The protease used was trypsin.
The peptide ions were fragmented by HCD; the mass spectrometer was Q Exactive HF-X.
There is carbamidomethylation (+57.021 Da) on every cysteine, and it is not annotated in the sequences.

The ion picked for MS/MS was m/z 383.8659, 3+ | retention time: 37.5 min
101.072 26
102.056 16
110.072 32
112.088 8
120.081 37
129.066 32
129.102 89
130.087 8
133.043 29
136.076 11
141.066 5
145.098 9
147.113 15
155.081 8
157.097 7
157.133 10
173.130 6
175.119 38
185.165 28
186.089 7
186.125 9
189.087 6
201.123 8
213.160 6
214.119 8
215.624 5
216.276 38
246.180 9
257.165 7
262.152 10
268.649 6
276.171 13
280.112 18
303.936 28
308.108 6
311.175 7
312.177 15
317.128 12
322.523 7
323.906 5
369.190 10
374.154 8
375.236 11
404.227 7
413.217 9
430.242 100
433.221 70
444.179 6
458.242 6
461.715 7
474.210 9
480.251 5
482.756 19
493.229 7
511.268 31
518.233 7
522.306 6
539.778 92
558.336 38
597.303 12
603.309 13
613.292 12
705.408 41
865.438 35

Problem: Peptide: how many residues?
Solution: A total of 11 residues.

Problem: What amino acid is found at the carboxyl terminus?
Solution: Arginine, written R.

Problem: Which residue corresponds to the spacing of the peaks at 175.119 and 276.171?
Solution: The match is threonine (T): gap 101.052, residue mass 101.048.

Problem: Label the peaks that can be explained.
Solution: 175.119: y1 +R; 276.171: y2 +T; 430.242: y4 +PG; 215.624: y4²⁺; 558.336: y5 +K; 705.408: y6 +F; 865.438: y7 +C; 433.221: y7²⁺; 482.756: y8²⁺ +V; 511.268: y9²⁺ +G; 539.778: y10²⁺ +G; 129.066: b2 +AG; 186.089: b3 +G; 413.217: y4-NH3; 101.072: a2; 129.102: internal GV-CO; 155.081: internal PG; 157.097: internal GV; 214.119: internal GGV; 280.112: internal CF-CO; 308.108: internal CF; 317.128: internal GVC; 112.088: R-NH3 immonium; 120.081: F immonium; 133.043: C(cam) immonium

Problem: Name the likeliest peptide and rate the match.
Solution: AGGVCFKPGTR
Certainty: high, 99%

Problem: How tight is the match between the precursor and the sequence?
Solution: A theoretical m/z of 383.8660 puts the error at -0.2 ppm.

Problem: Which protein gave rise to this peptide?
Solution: Beta-1,4-mannosyl-glycoprotein 4-beta-N-acetylglucosaminyltransferase (Mgat3, Q10470), residues 113 to 123.

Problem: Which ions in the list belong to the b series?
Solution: b2 and b3.

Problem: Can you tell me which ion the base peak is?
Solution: m/z 430.242 is due to y4, that is, the last 4 residues (PGTR), charge 1+.